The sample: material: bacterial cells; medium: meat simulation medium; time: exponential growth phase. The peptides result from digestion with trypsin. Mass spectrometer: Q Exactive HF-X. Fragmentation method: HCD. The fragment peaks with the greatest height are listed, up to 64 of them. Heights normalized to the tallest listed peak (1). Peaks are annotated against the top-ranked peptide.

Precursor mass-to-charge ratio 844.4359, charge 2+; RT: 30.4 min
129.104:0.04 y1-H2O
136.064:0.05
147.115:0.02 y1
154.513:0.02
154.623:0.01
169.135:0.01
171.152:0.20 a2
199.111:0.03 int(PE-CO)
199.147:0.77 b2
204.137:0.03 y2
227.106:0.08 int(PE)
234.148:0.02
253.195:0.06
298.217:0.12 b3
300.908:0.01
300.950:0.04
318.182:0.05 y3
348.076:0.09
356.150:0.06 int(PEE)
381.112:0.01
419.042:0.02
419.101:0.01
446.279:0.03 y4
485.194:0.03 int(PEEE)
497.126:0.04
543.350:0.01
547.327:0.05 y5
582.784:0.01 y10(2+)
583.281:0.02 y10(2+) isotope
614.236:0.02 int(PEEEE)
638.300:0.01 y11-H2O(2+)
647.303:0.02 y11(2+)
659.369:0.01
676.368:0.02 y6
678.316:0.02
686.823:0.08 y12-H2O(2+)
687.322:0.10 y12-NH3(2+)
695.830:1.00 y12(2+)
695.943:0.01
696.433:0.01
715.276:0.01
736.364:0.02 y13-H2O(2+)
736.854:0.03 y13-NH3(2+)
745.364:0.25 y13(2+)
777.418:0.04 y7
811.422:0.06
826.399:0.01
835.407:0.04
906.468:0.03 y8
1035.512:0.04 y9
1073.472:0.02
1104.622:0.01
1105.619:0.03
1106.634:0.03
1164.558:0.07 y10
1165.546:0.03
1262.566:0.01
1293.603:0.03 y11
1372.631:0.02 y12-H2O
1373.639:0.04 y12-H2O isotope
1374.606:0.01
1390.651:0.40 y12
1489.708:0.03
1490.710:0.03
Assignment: VVVPEEEETETKNGK [very high, 99%]
Mods: none; Calculated monoisotopic mass: 1686.8312 Da; Order taken from the database: none